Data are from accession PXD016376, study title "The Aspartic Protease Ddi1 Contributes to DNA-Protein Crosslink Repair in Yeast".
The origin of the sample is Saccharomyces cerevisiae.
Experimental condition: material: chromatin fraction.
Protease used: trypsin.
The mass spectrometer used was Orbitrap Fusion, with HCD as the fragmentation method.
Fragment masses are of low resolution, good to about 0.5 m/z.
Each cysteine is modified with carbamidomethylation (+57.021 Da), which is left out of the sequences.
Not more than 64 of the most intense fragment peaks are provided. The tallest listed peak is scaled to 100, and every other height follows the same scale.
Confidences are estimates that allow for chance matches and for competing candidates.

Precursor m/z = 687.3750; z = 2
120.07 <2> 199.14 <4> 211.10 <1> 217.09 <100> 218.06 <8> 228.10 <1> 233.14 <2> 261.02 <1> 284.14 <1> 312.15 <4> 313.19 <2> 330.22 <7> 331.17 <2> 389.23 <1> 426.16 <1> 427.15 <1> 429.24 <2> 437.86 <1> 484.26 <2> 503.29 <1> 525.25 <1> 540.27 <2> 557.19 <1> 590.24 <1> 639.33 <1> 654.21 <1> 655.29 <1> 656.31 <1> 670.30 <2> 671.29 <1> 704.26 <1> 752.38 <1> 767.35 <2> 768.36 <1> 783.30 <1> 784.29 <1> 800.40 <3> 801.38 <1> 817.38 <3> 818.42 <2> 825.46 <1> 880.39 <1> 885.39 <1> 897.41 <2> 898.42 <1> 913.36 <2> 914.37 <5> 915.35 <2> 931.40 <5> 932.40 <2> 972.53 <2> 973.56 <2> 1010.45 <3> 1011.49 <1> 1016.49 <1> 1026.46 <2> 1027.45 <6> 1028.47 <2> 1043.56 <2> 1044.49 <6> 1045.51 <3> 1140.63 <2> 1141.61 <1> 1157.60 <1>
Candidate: FLQNSNLGGIIPT
Estimated probability: 99%
Not ruled out: none in contention
Modified residues: none
Calculated mass: 1372.7351 Da
Precursor error: +0.3 ppm
Share of listed intensity explained: 67%
Cleavages seen: 4 of 12
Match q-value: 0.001
Cleavage: one end was not made by the enzyme
Assigned peaks:
mz,ion
199.14,y(2)-H2O
217.09,y(2)
312.15,y(3)-H2O
330.22,y(3)
540.27,y(6)-NH3
800.40,b(7)-NH3
801.38,b(7)-NH3 13C
817.38,b(7)
914.37,b(9)-NH3
915.35,b(9)-NH3 13C
931.40,b(9)
932.40,b(9) 13C
1027.45,b(10)-NH3
1028.47,b(10)-NH3 13C
1044.49,b(10)
1045.51,b(10) 13C